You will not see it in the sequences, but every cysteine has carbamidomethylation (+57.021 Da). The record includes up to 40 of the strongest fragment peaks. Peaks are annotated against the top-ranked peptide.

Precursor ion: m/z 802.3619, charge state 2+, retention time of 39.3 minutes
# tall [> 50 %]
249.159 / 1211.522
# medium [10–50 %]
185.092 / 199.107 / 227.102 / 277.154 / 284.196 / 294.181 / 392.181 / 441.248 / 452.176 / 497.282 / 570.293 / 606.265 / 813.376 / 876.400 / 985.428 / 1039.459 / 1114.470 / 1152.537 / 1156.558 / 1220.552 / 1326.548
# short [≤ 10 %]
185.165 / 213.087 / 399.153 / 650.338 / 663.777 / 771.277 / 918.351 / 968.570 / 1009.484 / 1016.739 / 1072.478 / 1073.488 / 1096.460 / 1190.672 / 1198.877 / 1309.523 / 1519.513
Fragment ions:
876.400 → y7
1039.459 → y8 +Y
1152.537 → y9 +L
452.176 → b4
Peptide call: [Gln->pyro-Glu]-QNPELYAQNCLDR
How sure: highly likely
Also possible: none close
Modifications: cyclisation to pyroglutamate on the N-terminus
Mass error: -0.3 ppm
From protein: serine--tRNA ligase (CTHT_0007410, G0RYP4)
Residues: 82-94
Protein's organism: Chaetomium thermophilum
Stretches of unproven order: Q1-E4, A7-R13

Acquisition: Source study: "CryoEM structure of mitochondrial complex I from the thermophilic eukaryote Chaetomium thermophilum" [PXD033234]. Taxonomy: Thermochaetoides thermophila. Protein cleavage by trypsin. The measurements used Orbitrap Fusion Lumos as the mass spectrometer and HCD for fragmentation.